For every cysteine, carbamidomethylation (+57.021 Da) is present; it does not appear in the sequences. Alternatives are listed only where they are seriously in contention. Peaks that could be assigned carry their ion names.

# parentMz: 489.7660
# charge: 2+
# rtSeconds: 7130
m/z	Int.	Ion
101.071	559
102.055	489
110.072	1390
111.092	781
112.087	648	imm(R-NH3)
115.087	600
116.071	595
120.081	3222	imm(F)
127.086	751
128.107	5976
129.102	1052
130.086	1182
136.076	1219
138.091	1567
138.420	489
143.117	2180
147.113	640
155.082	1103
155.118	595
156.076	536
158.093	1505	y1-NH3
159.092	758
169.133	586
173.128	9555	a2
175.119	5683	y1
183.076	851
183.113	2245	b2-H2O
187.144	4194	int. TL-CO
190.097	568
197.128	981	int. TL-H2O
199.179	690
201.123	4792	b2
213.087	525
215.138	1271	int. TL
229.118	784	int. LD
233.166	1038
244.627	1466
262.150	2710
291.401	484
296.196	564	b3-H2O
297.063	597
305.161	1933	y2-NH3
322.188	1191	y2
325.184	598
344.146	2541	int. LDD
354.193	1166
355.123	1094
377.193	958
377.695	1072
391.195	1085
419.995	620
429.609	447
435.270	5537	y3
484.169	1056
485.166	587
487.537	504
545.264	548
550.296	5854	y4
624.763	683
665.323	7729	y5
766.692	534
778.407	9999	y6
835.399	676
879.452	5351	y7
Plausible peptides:
1. VTLDDLFR (confidence 0.99)
Mods: none; Precursor error: -0.8 ppm; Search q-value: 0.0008; Precursor neutral mass: 977.517 Da; Residues whose order the peaks leave open: none

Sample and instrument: Enzyme used for proteolysis: trypsin. The instrument in this experiment was Q Exactive; ions were fragmented by HCD.